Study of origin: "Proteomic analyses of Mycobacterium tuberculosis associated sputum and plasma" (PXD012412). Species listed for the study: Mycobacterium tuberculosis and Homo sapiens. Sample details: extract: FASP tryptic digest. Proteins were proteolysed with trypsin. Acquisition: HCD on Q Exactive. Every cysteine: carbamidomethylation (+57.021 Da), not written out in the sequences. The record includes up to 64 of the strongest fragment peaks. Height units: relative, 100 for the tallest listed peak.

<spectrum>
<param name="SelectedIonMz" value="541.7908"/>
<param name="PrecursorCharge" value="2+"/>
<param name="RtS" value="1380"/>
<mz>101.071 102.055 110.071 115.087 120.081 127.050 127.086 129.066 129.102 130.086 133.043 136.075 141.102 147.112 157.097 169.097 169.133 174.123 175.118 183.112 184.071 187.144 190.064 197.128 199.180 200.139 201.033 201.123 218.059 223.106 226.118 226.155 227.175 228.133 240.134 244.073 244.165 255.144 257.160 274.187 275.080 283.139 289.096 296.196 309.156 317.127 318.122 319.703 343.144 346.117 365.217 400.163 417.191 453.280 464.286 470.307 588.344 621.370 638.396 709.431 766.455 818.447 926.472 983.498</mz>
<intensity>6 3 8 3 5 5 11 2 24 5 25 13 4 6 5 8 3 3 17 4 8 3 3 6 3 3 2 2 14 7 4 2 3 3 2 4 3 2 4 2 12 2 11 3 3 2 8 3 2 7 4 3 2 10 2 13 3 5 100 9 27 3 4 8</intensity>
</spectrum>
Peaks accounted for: [(175.118, "y1 +R"), (274.187, "y2 +V"), (470.307, "y4 +PV"), (638.396, "y6 +PA"), (319.703, "y6²⁺"), (709.431, "y7 +A"), (766.455, "y8 +G"), (983.498, "y10 +GC"), (157.097, "b2 +VG"), (317.127, "b3 +C"), (257.160, "y2-NH3"), (453.280, "y4-NH3"), (621.370, "y6-NH3"), (129.102, "a2"), (101.071, "int(GA-CO)"), (129.066, "int(GA)"), (141.102, "int(AP-CO)"), (169.097, "int(AP)"), (169.133, "int(PV-CO)"), (190.064, "int(GC-CO)"), (197.128, "int(PV)"), (218.059, "int(GC)"), (226.118, "int(GAP)"), (240.134, "int(APA)"), (275.080, "int(GCG)"), (289.096, "int(CGA)"), (296.196, "int(PVV)"), (346.117, "int(GCGA)"), (365.217, "int(PAPV)"), (464.286, "int(PAPVV)"), (133.043, "imm. C(cam)")]
Proposed sequence: VGCGAPAPVVR (99%)
PTMs: only the fixed ones | Monoisotopic mass: 1081.5702 Da | Explained intensity: 71% | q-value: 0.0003 | Protein: Lactoperoxidase (LPO, P22079) | Protein positions: 121-131 | Precursor neutral mass: 1081.567 Da | Residues whose order the peaks leave open: P6-A7, P8-V9